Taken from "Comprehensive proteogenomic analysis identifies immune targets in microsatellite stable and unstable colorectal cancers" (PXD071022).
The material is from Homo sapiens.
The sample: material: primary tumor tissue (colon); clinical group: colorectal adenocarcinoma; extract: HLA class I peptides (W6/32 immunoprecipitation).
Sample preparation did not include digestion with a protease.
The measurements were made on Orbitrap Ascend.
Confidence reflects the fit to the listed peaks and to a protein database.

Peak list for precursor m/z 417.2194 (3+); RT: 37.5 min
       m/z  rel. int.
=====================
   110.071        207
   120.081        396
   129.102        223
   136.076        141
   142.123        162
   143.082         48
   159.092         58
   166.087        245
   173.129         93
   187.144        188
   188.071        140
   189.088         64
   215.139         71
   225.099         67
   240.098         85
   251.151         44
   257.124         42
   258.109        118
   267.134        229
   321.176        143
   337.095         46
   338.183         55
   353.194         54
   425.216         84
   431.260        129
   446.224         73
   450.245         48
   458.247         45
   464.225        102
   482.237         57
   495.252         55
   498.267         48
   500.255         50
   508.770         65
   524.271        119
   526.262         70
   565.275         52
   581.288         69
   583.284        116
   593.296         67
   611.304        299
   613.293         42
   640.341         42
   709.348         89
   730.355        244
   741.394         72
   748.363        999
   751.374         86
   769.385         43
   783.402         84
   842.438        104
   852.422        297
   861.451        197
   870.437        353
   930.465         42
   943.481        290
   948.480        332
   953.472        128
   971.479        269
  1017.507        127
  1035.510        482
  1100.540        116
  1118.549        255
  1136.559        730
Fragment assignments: y1 166.087; y2 267.134; y4 524.271; y5 611.304; y6 748.363; y7 861.451; y8 948.480; y9 1035.510; y10 1136.559; b2 215.139; y5-H2O 593.296; y6-H2O 730.355; y8-H2O 930.465; y9-H2O 1017.507; y10-H2O 1118.549; a2 187.144; int. TS 189.088; int. HS 225.099; int. IH 251.151; int. SIH 338.183; int. HSK 353.194; int. SSIH 425.216; int. SKET 446.224; int. HSKE 482.237; H immonium 110.071; F immonium 120.081
Sequence: ITSSIHSKETF (very high)
Modifications: none | Theoretical neutral mass: 1248.6350 Da | Matched intensity: 58% | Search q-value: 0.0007 | Protein match: DNA polymerase epsilon catalytic subunit A (POLE, Q07864) | Protein positions: 1890-1900 | Observed mass: 1248.636 Da